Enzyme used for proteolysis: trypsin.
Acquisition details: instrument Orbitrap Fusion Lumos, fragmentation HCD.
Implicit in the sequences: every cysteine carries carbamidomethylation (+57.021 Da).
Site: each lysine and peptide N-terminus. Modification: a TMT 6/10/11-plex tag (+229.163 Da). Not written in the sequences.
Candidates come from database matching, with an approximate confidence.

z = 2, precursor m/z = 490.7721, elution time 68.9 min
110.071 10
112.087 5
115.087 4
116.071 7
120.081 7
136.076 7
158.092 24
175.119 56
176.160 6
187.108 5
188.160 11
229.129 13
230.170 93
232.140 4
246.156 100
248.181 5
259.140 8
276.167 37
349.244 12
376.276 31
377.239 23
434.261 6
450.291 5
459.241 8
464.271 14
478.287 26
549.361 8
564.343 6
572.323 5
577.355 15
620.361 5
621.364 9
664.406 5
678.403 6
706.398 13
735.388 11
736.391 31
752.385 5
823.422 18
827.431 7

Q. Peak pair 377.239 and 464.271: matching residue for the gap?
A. That is a gap of 87.032, so it matches serine (S) (residue mass 87.032).

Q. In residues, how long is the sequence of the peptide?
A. Peptide length = 7 residues.

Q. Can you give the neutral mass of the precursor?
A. 979.530 Da, calculated as (m/z − 1.00728) × 2.

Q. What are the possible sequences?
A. FSVGDAR (fairly confident)

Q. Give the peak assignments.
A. y1+ (175.119), y2+ (246.156), y5++ (259.140), b1+ (377.239), b2+ (464.271), b4+ (620.361), b5+ (735.388), y1-NH3+ (158.092), y2-NH3+ (229.129), a1+ (349.244), int. SV (187.108), imm R-NH3 (112.087), imm F (120.081), whole tag (230.170)

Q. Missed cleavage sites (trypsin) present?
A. None present.

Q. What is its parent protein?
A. Tenascin (TNC, Q29116), residues 1635 to 1641; it is shared, with other genes numbering 11.

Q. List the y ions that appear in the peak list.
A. y1, y2 and y5.

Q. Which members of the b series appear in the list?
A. b1, b2, b4 and b5.